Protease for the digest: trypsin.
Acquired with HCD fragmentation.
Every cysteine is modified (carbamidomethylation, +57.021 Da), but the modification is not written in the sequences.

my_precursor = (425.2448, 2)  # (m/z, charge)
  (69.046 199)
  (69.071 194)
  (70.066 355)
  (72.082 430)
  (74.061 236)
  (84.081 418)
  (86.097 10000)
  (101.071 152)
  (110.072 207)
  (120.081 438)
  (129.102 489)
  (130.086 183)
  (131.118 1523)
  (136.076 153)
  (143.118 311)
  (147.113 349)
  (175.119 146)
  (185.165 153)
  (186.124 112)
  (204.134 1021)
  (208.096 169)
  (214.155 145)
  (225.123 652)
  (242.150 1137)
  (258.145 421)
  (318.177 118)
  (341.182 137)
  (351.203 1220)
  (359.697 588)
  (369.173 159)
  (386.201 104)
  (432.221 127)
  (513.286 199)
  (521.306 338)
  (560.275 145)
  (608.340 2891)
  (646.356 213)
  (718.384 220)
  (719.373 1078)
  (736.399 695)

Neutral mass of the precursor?
The expression (m/z − 1.00728) × 2 evaluates to 848.475 Da.

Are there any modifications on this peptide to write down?
No modifications to list.

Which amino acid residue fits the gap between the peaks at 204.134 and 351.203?
The peaks are 147.069 apart, matching phenylalanine (F) with residue mass 147.068.

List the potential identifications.
IQSGIFGK, probability 0.99

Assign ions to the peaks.
86.097 (imm(L/I)), 608.340 (y6), 351.203 (y3), 242.150 (b2), 719.373 (y7-NH3), 204.134 (y2), 736.399 (y7), 225.123 (b2-NH3), 359.697 (y7-H2O 2+), 129.102 (y1-H2O), 120.081 (imm(F)), 258.145 (int SGI), 84.081 (imm(K-NH3)), 147.113 (y1), 521.306 (y5), 718.384 (y7-H2O), 646.356 (b6), 130.086 (y1-NH3), 369.173 (b4-NH3), 101.071 (imm(Q)), 214.155 (a2), 186.124 (y2-H2O), 386.201 (b4)